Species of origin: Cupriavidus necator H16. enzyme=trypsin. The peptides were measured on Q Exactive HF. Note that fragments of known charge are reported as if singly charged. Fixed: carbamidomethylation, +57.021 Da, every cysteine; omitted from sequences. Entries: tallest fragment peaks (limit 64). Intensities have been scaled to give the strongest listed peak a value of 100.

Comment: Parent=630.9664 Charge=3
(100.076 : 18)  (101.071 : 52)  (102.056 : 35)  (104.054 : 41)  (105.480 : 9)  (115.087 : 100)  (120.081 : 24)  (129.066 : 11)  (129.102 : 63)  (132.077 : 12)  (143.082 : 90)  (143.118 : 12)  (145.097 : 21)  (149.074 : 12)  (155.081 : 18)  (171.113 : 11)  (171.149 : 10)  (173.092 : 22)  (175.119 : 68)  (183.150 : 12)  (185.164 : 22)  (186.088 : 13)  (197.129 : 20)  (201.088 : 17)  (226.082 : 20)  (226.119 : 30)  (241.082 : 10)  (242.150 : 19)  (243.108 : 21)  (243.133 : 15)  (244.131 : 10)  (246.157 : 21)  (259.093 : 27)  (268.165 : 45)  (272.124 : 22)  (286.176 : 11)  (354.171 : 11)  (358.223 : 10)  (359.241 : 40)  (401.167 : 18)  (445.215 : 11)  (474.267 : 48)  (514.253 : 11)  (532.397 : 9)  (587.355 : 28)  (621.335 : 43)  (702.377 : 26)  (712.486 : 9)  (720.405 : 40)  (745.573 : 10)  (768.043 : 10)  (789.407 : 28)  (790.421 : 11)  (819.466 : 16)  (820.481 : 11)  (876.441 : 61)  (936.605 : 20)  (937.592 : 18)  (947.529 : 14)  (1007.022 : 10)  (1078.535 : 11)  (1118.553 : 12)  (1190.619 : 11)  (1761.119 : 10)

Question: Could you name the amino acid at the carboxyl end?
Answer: Arginine, symbol R.

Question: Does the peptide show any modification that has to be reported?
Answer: None to report.

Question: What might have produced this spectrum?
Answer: {"AAEELMQNQSSDLDLAR": 0.99}

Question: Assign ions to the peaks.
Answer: 175.119 -> y1+; 246.157 -> y2+; 359.241 -> y3+; 474.267 -> y4+; 587.355 -> y5+; 702.377 -> y6+; 789.407 -> y7+; 876.441 -> y8+; 1118.553 -> y10+; 143.082 -> b2+; 272.124 -> b3+; 401.167 -> b4+; 514.253 -> b5+; 115.087 -> a2+; 244.131 -> a3+; 173.092 -> int AE-CO; 201.088 -> int AE; 241.082 -> int EE-H2O; 243.108 -> int QN; 243.133 -> int EL; 259.093 -> int EE; 101.071 -> imm(Q); 102.056 -> imm(E); 104.054 -> imm(M)

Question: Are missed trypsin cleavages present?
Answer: Missed cleavages: none.